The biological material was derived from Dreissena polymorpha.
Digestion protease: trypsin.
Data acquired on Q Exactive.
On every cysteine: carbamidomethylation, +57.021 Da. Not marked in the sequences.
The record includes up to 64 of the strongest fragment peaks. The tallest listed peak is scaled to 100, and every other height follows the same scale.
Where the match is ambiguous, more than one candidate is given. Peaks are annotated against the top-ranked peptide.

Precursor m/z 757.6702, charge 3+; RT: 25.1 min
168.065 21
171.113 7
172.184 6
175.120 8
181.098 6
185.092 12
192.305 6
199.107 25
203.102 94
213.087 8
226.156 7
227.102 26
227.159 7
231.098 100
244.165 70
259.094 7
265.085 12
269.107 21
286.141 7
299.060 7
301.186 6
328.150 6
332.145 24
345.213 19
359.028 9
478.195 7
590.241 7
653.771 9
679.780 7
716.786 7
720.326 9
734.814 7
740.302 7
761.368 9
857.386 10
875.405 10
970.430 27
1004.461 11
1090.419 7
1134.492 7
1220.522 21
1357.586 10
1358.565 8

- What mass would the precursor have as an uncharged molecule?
  Result 2269.989 Da; calc: (m/z − 1.00728) × 3.

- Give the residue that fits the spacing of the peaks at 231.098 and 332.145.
  A difference of 101.047 is observed; it matches threonine (T), residue mass 101.048.

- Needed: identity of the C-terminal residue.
  Lysine (K)

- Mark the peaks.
  y2 at 244.165; y3 at 345.213; y7 at 761.368; y8 at 875.405; y9 at 1004.461; y11 at 1220.522; y12 at 1357.586; y15++ at 857.386; y17++ at 970.430; b2 at 231.098; b3 at 332.145; y2-H2O at 226.156; y13-NH3++ at 734.814; b2-H2O at 213.087; a2 at 203.102; TP-CO internal at 171.113; TP-H2O internal at 181.098; TP internal at 199.107; PE internal at 227.102; EE internal at 259.094; ETP internal at 328.150

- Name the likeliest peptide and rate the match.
  * TETPEVEQHSEENGETETPK (99%)

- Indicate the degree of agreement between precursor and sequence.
  The calculated m/z equals 757.6680; accordingly, the error equals +2.9 ppm.